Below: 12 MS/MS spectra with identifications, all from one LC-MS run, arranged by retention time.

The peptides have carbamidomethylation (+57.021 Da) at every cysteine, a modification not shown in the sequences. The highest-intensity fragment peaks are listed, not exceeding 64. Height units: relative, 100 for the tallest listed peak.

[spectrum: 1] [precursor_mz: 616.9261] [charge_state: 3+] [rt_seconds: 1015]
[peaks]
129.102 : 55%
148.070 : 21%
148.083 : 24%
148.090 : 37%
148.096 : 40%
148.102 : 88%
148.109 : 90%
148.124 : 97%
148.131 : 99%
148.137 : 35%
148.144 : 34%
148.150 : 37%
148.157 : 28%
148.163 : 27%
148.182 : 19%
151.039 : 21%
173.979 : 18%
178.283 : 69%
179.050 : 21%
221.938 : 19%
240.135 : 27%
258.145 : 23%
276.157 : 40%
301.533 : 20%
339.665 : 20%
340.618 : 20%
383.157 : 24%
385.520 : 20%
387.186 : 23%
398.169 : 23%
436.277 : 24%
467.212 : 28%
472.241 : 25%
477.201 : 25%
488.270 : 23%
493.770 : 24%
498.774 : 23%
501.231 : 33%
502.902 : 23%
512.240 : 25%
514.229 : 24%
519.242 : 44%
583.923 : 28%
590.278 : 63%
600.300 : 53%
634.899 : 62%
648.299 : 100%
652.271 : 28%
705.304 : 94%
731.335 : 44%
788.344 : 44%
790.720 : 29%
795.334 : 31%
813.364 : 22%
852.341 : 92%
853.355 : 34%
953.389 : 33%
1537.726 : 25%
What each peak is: {"y2 +EK": 276.16, "y4 +NE": 519.24, "y5 +A": 590.28, "y6 +D": 705.30, "y7 +M(ox)": 852.34, "y8 +T": 953.39, "y8++": 477.20, "b4": 501.23, "b5 +F": 648.30, "b6 +M(ox)": 795.33, "b6++": 398.17, "y1-H2O": 129.10, "y2-H2O": 258.15, "y3-H2O": 387.19, "y7-CH4SO": 788.34, "b2-NH3": 240.14, "b6-CH4SO": 731.34}
Top hit: KQEDFM(ox)TTM(ox)DANEEK - confident, 99%

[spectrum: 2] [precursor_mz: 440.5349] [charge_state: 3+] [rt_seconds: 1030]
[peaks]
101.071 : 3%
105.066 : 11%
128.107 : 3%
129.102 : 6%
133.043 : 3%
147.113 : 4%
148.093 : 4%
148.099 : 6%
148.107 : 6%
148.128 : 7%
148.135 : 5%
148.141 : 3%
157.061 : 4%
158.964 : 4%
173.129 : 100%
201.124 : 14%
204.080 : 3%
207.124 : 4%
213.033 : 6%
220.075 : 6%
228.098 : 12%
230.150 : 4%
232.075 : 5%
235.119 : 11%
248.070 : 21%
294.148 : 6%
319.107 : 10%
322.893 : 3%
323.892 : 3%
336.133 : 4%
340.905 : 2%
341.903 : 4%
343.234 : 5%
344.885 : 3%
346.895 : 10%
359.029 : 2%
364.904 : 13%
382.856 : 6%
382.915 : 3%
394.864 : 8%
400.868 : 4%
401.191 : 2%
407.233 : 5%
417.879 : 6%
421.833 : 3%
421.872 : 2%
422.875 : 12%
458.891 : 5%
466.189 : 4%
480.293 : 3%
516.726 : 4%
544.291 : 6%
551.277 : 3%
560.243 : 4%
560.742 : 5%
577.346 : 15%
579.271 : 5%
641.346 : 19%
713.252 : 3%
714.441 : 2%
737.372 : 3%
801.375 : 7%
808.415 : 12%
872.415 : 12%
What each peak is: {"y1 +K": 147.11, "y2 +M(ox)": 294.15, "y3 +L": 407.23, "y4 +H": 544.29, "y5 +P": 641.35, "y6 +C": 801.38, "y6++": 401.19, "y7 +A": 872.42, "y8++ +C": 516.73, "y9++ +S": 560.24, "b2 +TV": 201.12, "y1-H2O": 129.10, "y2-CH4SO": 230.15, "y3-CH4SO": 343.23, "y4-CH4SO": 480.29, "y5-CH4SO": 577.35, "y7-CH4SO": 808.42, "a2": 173.13, "internal SCA": 319.11, "internal ACPH": 466.19, "C(cam) immonium": 133.04, "y9++ iso1": 560.74}
Top hit: TVSCACPHLM(ox)K - confident, 99%

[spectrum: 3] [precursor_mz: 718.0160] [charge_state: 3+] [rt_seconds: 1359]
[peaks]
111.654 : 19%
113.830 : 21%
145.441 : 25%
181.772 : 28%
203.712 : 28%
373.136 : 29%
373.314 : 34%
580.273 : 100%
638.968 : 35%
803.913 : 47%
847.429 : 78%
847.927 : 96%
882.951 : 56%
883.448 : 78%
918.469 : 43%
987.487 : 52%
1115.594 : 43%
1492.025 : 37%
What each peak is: {"y8": 987.49, "y9 +K": 1115.59, "y13++": 803.91, "y14++ +S": 847.43, "y15++ +A": 882.95, "y16++ +A": 918.47, "y14++ iso1": 847.93, "y15++ iso1": 883.45}
Top hit: GSDGAASSYQLKQLEEQNAR - fairly confident, 90%

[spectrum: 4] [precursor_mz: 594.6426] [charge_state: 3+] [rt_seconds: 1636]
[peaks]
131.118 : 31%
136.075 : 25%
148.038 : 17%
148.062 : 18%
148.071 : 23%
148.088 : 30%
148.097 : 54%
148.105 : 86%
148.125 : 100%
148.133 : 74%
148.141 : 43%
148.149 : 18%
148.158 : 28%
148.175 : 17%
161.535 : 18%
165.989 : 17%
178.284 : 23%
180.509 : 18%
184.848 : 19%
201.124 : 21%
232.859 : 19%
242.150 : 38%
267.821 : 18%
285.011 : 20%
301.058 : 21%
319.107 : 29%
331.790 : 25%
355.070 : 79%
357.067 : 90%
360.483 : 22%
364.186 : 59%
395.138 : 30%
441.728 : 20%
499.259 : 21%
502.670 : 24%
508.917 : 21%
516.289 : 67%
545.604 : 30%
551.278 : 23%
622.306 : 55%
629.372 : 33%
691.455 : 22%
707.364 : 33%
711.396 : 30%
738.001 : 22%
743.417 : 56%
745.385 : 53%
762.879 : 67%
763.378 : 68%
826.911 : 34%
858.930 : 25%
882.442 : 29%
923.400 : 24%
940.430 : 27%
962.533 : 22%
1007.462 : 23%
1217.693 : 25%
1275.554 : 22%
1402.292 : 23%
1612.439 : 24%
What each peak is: {"y4": 516.29, "y5 +L": 629.37, "y6 +N": 743.42, "b8": 940.43, "y4-NH3": 499.26, "y12-NH3++": 711.40, "b8-NH3": 923.40}
Top hit: NNDPKLEEVNLNNIR - fairly confident, 90%

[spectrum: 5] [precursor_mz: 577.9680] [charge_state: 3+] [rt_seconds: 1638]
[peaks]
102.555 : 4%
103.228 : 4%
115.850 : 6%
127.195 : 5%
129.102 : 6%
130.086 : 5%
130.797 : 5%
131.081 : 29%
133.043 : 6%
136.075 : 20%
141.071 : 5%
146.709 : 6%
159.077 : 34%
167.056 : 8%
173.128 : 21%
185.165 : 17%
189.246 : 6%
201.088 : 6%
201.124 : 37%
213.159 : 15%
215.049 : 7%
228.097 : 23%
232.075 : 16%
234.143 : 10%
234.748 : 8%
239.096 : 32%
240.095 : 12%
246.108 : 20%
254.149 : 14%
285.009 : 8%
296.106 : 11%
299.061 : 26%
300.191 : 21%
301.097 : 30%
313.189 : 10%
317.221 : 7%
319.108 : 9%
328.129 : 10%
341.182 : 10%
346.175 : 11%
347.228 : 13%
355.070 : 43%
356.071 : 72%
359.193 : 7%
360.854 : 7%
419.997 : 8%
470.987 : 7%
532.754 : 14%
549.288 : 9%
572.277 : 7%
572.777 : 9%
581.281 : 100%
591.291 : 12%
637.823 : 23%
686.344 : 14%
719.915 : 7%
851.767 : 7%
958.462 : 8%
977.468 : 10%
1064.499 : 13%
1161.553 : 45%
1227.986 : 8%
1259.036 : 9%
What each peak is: {"y2 +SK": 234.14, "y3 +L": 347.23, "y5 +SD": 549.29, "y6 +H": 686.34, "y8 +YQ": 977.47, "y9 +S": 1064.50, "y9++": 532.75, "y10 +P": 1161.55, "y10++": 581.28, "y11++ +L": 637.82, "b2 +SA": 159.08, "b3 +S": 246.11, "b4 +L": 359.19, "y1-H2O": 129.10, "y1-NH3": 130.09, "y10-H2O++": 572.28, "b3-H2O": 228.10, "b4-H2O": 341.18, "a2": 131.08, "internal SL-CO": 173.13, "internal LV-CO": 185.17, "internal SL": 201.12, "internal LV": 213.16, "internal SLV": 300.19, "Y immonium": 136.08, "y10-H2O++ iso1": 572.78}
Top hit: SASLVLPSYQHSDLSK - confident, 99%

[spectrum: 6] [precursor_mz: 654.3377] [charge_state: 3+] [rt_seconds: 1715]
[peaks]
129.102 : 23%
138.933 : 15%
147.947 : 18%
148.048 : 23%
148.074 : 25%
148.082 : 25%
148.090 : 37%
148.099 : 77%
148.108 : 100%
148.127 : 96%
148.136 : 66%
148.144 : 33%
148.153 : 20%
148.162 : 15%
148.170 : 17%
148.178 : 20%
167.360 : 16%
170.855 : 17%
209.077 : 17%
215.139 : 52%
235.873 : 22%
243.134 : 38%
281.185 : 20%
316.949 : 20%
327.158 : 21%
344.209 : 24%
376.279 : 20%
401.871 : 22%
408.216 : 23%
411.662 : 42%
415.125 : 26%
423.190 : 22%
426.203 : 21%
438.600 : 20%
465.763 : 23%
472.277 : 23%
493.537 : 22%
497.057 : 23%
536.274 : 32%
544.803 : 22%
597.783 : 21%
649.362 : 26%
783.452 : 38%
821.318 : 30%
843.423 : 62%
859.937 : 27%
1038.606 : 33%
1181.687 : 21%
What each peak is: {"y3 +EM(ox)K": 423.19, "y4 +L": 536.27, "y5 +L": 649.36, "y14++": 859.94, "b2 +LE": 243.13, "b7": 843.42, "y1-H2O": 129.10, "y4-CH4SO": 472.28, "a2": 215.14}
Top hit: LEEERSVLNNQLLEM(ox)K - fairly confident, 90%

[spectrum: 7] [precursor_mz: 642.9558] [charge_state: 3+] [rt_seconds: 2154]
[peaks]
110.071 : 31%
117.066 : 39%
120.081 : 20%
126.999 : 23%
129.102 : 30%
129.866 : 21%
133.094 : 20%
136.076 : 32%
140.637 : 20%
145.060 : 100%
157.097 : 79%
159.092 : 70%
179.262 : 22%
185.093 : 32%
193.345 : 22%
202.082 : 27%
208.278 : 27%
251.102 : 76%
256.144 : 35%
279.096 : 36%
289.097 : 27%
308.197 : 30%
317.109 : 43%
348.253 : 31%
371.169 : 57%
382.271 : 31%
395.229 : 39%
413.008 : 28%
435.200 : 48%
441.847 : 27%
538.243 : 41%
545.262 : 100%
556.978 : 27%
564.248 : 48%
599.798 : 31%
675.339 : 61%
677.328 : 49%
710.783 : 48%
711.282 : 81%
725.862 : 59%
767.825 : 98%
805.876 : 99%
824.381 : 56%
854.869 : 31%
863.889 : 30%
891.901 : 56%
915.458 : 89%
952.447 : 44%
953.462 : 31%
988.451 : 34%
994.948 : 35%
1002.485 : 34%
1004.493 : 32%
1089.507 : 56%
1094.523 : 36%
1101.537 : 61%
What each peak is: {"y3 +CQK": 435.20, "y4 +E": 564.25, "y5 +I": 677.33, "y7 +QF": 952.45, "y8 +H": 1089.51, "y8++": 545.26, "y10++ +FI": 675.34, "y11++ +T": 725.86, "y12++ +C": 805.88, "y14++ +GD": 891.90, "b2 +SG": 145.06, "b3 +G": 202.08, "b4 +D": 317.11, "y1-H2O": 129.10, "y13-NH3++": 854.87, "a2": 117.07, "H immonium": 110.07, "F immonium": 120.08}
Top hit: SGGDCTFIHQFIECQK - confident, 99%

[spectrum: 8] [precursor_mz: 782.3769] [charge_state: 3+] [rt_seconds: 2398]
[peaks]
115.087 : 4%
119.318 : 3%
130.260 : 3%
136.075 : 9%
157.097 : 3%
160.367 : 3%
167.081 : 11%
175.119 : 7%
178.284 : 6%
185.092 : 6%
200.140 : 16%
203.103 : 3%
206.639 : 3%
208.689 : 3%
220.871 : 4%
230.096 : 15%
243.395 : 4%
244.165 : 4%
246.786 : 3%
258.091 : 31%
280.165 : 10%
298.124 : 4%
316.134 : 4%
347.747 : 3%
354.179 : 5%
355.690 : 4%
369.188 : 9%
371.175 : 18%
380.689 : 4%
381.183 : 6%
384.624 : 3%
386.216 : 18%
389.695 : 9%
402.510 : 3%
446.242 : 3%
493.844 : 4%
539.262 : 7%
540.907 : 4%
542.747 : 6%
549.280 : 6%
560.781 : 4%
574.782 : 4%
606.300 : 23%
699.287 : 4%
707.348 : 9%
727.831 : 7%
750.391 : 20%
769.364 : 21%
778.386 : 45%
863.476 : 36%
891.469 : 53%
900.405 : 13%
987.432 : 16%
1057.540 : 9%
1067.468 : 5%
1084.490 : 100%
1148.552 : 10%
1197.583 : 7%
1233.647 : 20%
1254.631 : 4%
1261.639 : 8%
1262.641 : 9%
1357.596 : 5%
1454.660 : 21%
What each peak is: {"y1 +R": 175.12, "y3 +PN": 386.22, "y4 +Y": 549.28, "y5 +G": 606.30, "y6 +Y": 769.36, "y7 +M": 900.41, "y8 +S": 987.43, "y9 +P": 1084.49, "y9++": 542.75, "y10 +L": 1197.58, "y11 +C": 1357.60, "y12 +P": 1454.66, "y12++": 727.83, "b6": 707.35, "b6++": 354.18, "b7 +A": 778.39, "b7++": 389.70, "b8 +L": 891.47, "b8++": 446.24, "b10 +PC": 1148.55, "b10++": 574.78, "b11 +L": 1261.64, "y3-NH3": 369.19, "y9-NH3": 1067.47, "b7-H2O++": 380.69, "b7-NH3++": 381.18, "a7": 750.39, "a8": 863.48, "a11": 1233.65, "internal PS-CO": 157.10, "internal PS-H2O": 167.08, "internal PS": 185.09, "internal TT": 203.10, "internal PC-CO": 230.10, "internal PC": 258.09, "internal PSM-H2O": 298.12, "internal PSM": 316.13, "internal LPC": 371.18, "Y immonium": 136.08, "b11 iso1": 1262.64}
Top hit: GRTTYQALPCLPSMYGYPNR - confident, 99%

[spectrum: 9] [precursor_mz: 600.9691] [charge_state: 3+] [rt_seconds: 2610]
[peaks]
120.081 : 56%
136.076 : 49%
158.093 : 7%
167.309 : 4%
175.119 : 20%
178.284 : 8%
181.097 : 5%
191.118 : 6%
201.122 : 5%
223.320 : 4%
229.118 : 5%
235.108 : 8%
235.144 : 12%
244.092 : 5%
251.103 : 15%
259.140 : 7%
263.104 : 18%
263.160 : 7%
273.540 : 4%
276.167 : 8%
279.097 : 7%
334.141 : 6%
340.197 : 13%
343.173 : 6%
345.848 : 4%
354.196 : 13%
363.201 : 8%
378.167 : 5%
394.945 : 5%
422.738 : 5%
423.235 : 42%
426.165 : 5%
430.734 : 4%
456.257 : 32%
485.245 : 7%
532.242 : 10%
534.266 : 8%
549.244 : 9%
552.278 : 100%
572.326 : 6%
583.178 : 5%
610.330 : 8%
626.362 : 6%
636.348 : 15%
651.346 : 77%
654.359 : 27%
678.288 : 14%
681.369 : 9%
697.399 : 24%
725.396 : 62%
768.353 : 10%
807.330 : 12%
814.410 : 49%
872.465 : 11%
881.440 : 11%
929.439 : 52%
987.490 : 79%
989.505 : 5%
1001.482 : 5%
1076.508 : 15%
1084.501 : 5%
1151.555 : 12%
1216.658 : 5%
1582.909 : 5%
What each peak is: {"y1 +R": 175.12, "y2 +T": 276.17, "y3 +F": 423.24, "y4 +E": 552.28, "y5 +V": 651.35, "y6 +Y": 814.41, "y7 +D": 929.44, "y8 +F": 1076.51, "b3 +GRE": 343.17, "b4 +L": 456.26, "b6 +PT": 654.36, "b7 +A": 725.40, "b7++": 363.20, "b8 +F": 872.47, "b9 +D": 987.49, "y1-NH3": 158.09, "y2-NH3": 259.14, "y4-H2O": 534.27, "b6-H2O": 636.35, "b7-H2O++": 354.20, "b9-H2O++": 485.25, "a6": 626.36, "a7": 697.40, "internal VE-CO": 201.12, "internal VE": 229.12, "internal FD-CO": 235.11, "internal DY-CO": 251.10, "internal FD": 263.10, "internal DY": 279.10, "internal AFD": 334.14, "internal DYV": 378.17, "internal FDY": 426.17, "internal PTAFD": 532.24, "F immonium": 120.08, "Y immonium": 136.08}
Top hit: GRELPTAFDYVEFTR - confident, 99%

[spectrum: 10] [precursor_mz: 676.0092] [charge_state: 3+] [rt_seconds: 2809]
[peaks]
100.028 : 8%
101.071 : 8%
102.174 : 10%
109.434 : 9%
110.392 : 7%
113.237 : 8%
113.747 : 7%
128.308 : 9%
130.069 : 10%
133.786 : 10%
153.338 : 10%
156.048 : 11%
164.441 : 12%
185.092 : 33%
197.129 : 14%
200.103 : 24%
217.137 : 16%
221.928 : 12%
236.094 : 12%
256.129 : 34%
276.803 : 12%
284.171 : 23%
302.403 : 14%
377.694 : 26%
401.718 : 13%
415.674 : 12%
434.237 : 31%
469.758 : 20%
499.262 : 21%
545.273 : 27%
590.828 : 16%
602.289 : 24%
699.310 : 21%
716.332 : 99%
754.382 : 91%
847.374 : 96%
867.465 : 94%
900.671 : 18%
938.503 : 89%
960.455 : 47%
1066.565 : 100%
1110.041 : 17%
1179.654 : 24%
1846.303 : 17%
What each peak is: {"y2 +HK": 284.17, "y6": 602.29, "y7 +N": 716.33, "y8 +M": 847.37, "y9 +L": 960.46, "b2 +(ac)-AA": 185.09, "b3 +A": 256.13, "b7": 754.38, "b7++": 377.69, "b8 +L": 867.47, "b8++": 434.24, "b9 +A": 938.50, "b9++": 469.76, "b10 +Q": 1066.57, "b11 +L": 1179.65, "y7-NH3": 699.31, "y8-NH3++": 415.67, "internal AQ": 200.10, "internal VRQD": 499.26, "Q immonium": 101.07}
Top hit: (ac)-AAAVRQDLAQLMNSSGSHK - confident, 99%

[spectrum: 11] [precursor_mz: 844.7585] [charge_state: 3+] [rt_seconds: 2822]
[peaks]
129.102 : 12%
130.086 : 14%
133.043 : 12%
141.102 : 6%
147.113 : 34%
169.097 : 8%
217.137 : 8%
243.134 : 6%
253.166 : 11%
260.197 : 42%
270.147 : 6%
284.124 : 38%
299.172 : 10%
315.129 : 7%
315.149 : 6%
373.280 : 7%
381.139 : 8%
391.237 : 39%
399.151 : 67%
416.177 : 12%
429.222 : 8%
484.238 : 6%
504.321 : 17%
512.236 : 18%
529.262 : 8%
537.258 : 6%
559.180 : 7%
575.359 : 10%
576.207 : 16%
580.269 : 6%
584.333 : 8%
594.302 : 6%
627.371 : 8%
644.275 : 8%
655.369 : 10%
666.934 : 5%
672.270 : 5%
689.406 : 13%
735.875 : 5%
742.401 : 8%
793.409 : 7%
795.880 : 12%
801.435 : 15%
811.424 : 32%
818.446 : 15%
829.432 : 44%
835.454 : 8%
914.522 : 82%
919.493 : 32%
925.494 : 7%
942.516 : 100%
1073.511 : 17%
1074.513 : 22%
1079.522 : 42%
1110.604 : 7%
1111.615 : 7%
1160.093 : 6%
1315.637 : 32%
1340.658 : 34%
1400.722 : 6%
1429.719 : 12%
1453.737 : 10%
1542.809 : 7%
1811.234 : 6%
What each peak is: {"y1 +K": 147.11, "y2 +L": 260.20, "y3 +M": 391.24, "y4 +I": 504.32, "y5 +A": 575.36, "y6 +N": 689.41, "y7 +E": 818.45, "y8 +T": 919.49, "y9 +C": 1079.52, "y14++": 795.88, "b4": 584.33, "b5 +A": 655.37, "b6 +S": 742.40, "b7 +S": 829.43, "b8 +L": 942.52, "b10 +PA": 1110.60, "b12 +DD": 1340.66, "b13 +L": 1453.74, "y1-H2O": 129.10, "y1-NH3": 130.09, "b2-NH3": 253.17, "b7-H2O": 811.42, "b8-NH3": 925.49, "a5": 627.37, "a7": 801.44, "a8": 914.52, "internal PA-CO": 141.10, "internal PA": 169.10, "internal PAD": 284.12, "internal NAI": 299.17, "internal ENA": 315.13, "internal PADD": 399.15, "internal TENA": 416.18, "internal PADDL": 512.24, "internal PADDLC": 672.27, "C(cam) immonium": 133.04, "b10 iso1": 1111.62}
Top hit: LRWQASSLPADDLCTENAIMLK - confident, 99%

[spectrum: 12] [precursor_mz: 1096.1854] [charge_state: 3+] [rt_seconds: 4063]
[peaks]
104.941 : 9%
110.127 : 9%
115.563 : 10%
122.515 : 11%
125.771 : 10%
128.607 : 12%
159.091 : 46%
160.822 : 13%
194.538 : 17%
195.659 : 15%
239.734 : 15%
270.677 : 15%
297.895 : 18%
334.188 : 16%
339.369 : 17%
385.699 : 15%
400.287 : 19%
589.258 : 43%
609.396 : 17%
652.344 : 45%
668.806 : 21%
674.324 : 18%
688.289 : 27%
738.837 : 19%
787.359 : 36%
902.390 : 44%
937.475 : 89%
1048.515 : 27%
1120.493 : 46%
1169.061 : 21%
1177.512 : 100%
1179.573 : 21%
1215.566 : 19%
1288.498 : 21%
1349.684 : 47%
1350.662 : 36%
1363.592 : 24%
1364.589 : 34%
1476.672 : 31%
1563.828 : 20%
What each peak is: {"y7": 652.34, "y10 +PST": 937.48, "y12 +NQ": 1179.57, "y14 +GL": 1349.68, "y16 +TI": 1563.83, "b6": 688.29, "b7 +V": 787.36, "b8 +D": 902.39, "b10 +FA": 1120.49, "b11 +G": 1177.51, "b11++": 589.26, "b12 +W": 1363.59, "b13 +L": 1476.67, "b13++": 738.84, "y11-NH3": 1048.52, "b22-NH3++": 1215.57, "W immonium": 159.09, "b12 iso1": 1364.59}
Top hit: RSDAEEVDFAGWLCSTIGLNQPSTPTHAAGV - fairly confident, 90%

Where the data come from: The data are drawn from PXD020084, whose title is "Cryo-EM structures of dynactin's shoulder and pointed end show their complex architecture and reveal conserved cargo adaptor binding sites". Species: Homo sapiens. Structural study of the dynactin complex combining cryo-EM with crosslinking mass spectrometry to build models of the shoulder and pointed end. Purified dynactin was crosslinked with BS3, digested, and crosslinked peptides were enriched by strong cation exchange and size exclusion chromatography fractionation before LC-MS/MS; crosslinks support subunit assignment. Recorded for this sample: run type: fraction series; material: purified dynactin complex from brain; treatment: BS3 crosslinking; dose: 1.5 mM BS3; time: 2 hours crosslinking at 4 °C; extract: strong cation exchange crosslink enrichment; fraction: SCX fractions 16-17. Protease used: trypsin. Acquisition instrument: Orbitrap Fusion Lumos.